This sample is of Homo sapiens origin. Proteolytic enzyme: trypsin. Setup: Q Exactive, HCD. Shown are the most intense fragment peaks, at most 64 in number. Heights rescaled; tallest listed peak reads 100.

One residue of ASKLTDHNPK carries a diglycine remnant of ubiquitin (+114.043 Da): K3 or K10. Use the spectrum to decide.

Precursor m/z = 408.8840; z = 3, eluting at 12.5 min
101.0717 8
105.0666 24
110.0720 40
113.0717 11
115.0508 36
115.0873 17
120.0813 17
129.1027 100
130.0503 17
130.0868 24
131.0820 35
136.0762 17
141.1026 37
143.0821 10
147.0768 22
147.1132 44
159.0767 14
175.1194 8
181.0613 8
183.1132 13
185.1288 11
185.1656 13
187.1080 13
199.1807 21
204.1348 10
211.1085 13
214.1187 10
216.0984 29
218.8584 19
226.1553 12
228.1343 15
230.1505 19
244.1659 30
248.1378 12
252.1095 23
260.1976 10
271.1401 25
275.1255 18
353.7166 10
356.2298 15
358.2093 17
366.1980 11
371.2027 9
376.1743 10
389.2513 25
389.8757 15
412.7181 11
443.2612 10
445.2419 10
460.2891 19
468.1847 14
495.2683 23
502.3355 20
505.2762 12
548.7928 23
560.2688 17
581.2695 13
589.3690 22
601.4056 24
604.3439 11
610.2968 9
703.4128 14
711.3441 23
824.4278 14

Site assignment: K3 (ASK(+114.04)LTDHNPK). K3, not K10, is consistent with y1 at 147.1132, y2 at 244.1659 and y6 at 711.3441.

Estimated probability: 99%
Interpreted peaks: 110.0720 -> H immonium, 129.1027 -> y1-H2O, 130.0868 -> y1-NH3, 131.0820 -> a2, 147.1132 -> y1, 159.0767 -> b2, 226.1553 -> y2-H2O, 244.1659 -> y2, 248.1378 -> y4 2+, 358.2093 -> y3, 412.7181 -> y7 2+, 443.2612 -> int SK(+114.04)L, 468.1847 -> int TDHN, 495.2683 -> y4, 610.2968 -> y5, 711.3441 -> y6, 824.4278 -> y7